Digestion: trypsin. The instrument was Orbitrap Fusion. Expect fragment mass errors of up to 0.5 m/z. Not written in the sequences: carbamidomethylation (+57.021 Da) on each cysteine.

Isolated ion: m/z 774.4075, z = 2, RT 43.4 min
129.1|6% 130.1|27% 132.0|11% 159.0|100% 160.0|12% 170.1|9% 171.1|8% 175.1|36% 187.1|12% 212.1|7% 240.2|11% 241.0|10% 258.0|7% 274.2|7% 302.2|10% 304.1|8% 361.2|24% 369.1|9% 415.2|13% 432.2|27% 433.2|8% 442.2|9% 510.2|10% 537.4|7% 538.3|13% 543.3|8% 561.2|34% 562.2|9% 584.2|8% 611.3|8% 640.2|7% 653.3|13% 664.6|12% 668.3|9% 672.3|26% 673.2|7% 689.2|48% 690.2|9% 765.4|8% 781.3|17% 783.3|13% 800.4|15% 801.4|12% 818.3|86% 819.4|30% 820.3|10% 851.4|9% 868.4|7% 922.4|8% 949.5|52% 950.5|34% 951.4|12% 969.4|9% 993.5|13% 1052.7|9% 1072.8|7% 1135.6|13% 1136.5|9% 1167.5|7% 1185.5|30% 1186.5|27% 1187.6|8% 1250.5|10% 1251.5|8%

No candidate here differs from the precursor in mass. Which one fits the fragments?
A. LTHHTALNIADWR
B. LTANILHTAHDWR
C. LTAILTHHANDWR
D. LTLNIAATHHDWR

D fits best. Per candidate, the matched b and y ions number 4 for A, 6 for B, 4 for C and 8 for D.

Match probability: 99%
Labelled peaks: 159.0 imm. W, 175.1 y1, 361.2 y2, 781.3 b8-NH3, 538.3 b5-NH3, 993.5 y8, 187.1 a2, 442.2 b4, 851.4 y6, 922.4 y7, 765.4 parent-H2O++, 1072.8 b10, 537.4 b5-H2O